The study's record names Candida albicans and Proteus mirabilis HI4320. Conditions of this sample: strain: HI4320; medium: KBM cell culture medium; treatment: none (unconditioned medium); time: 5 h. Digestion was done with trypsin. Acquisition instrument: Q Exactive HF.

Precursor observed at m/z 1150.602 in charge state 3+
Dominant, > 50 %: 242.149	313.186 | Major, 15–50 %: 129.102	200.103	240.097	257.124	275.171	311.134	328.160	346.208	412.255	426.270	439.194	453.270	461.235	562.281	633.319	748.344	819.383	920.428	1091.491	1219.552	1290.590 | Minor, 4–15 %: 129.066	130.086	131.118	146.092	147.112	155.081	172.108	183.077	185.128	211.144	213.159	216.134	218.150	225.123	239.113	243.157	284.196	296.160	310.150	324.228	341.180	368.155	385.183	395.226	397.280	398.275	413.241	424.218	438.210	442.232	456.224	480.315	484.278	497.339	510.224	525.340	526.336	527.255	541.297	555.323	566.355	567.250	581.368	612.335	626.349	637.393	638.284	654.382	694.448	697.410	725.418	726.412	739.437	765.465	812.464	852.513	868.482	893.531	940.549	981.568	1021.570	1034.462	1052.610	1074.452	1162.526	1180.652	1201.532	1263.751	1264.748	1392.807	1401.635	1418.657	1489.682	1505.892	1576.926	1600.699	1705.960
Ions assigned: 147.112 y(1), 218.150 y(2), 275.171 y(3), 346.208 y(4), 461.235 y(5), 562.281 y(6), 633.319 y(7), 748.344 y(8), 819.383 y(9), 920.428 y(10), 1091.491 y(12), 1162.526 y(13), 1219.552 y(14), 1290.590 y(15), 1418.657 y(16), 1489.682 y(17), 242.149 b(2), 313.186 b(3), 426.270 b(4), 525.340 b(5), 654.382 b(6), 725.418 b(7), 940.549 b(9), 1392.807 b(13), 1505.892 b(14), 1576.926 b(15), 129.102 y(1)-H2O, 130.086 y(1)-NH3, 1201.532 y(14)-H2O, 225.123 b(2)-NH3, 296.160 b(3)-NH3, 398.275 a(4), 129.066 internal-AG, 172.108 internal-QA-CO, 185.128 internal-AL, 200.103 internal-QA, 211.144 internal-PL, 213.159 internal-LV, 216.134 internal-SK, 257.124 internal-QQ, 284.196 internal-ALV, 324.228 internal-PLL, 328.160 internal-AQQ, 385.183 internal-QQQ, 412.255 internal-QALV, 413.241 internal-ALVE, 442.232 internal-EIAQ, 453.270 internal-PLLE, 566.355 internal-PLLEI, 637.393 internal-PLLEIA
Candidate sequences:
- LQALVEASKPLLEIAQQQAQAGAGNTADATDAGAK [0.99]
PTMs: none; Molecular formula: C146H245N43O53; From protein: Chaperone protein DnaK (dnaK, B4F2V5); Position in protein: 588-622; Residues the ladder does not order: L1-Q2, S8-K9, P10-E13, G24-N25